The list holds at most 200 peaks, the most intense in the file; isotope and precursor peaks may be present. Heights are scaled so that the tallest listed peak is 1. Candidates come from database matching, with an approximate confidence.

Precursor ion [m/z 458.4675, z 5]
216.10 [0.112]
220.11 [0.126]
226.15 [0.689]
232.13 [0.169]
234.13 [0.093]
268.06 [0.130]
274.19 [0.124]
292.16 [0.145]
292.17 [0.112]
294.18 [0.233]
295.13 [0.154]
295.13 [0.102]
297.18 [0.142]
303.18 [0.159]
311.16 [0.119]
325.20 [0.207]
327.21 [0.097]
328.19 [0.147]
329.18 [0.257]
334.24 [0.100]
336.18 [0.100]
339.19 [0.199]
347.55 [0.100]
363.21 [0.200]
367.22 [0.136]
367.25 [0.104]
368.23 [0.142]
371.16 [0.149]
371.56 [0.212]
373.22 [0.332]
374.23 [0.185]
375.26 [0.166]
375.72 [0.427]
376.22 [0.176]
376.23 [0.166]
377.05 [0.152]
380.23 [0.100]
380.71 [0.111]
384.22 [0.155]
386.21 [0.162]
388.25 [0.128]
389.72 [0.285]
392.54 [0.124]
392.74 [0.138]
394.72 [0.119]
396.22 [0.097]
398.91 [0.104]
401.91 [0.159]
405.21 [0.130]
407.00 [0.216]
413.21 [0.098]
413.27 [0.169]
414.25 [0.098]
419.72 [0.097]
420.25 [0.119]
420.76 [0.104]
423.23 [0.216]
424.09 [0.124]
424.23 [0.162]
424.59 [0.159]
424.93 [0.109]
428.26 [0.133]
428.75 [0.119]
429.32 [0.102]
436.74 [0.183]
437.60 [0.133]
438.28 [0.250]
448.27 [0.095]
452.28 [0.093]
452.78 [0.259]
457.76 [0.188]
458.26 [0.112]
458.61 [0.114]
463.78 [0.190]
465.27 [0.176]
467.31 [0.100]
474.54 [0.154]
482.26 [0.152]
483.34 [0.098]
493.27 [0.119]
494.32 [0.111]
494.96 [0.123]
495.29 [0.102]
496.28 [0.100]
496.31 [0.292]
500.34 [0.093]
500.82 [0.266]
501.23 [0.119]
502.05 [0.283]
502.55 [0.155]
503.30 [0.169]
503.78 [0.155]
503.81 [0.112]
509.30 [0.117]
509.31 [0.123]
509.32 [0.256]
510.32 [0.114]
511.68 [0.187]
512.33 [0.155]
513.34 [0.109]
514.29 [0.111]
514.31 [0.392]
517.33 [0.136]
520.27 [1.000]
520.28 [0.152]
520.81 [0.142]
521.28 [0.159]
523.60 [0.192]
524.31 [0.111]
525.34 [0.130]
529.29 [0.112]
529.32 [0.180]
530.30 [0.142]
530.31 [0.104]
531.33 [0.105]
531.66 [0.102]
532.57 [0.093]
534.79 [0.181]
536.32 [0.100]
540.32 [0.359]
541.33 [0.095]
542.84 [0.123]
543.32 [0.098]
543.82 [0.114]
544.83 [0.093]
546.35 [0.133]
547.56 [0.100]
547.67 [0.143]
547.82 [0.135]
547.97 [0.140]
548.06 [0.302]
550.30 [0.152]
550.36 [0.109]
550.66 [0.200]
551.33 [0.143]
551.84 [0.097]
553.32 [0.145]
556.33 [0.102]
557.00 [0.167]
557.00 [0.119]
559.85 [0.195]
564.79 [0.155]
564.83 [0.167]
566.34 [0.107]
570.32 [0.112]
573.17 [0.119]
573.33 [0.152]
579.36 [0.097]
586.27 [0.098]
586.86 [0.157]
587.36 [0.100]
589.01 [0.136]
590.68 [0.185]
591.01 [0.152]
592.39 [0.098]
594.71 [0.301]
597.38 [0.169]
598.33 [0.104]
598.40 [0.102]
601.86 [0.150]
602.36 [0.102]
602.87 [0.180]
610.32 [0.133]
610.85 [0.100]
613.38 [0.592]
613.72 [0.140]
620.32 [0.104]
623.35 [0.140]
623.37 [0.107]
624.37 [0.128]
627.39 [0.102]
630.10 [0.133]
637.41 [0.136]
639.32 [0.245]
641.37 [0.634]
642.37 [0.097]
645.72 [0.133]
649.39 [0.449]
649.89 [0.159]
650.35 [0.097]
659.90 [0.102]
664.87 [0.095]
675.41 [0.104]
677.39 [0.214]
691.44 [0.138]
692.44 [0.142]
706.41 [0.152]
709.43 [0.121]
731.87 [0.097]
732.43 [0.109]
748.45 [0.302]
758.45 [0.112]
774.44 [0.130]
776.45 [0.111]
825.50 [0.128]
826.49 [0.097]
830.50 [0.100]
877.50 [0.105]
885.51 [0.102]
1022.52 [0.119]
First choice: TGLRGGVHVKLANLSKHPKFE [99%]
Modifications: none | Calculated mass: 2287.2913 Da | Error: +4.3 ppm | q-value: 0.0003 | Protein match: Creatine kinase M-type (Ckm, P07310) | Precursor neutral mass: 2287.301 Da | Stretches of unproven order: T1-R4, G5-V7, S15-K16, F20-E21
Matched peaks: y4 520.27, b7 641.37, a7 613.38, int PKF 373.22, b8++ 389.72, y5++ 329.18, y5-H2O 639.32, y3 423.23, b11++ 559.85, int PKF isotope 374.23, y7++ 436.74, b10++ 503.30, y4 isotope 521.28, y6-H2O++ 384.22, y2 295.13, y9++ 550.30, y12++ 706.41, b11-NH3++ 551.33, b7-H2O 623.35, b4 428.26, y3-H2O 405.21, y8++ 493.27, b10++ isotope 503.81, b8-H2O++ 380.71, b9 877.50, int GLR 327.21, b7 isotope 642.37

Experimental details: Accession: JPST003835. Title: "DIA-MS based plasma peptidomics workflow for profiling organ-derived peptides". The material is from Mus musculus. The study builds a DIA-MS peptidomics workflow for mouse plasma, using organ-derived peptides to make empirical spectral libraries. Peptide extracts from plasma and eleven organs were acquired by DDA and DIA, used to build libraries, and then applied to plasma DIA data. Experimental condition: material: muscle; extract: endogenous peptide extract. Proteolytic digestion was not part of the sample preparation. Data acquired on timsTOF HT.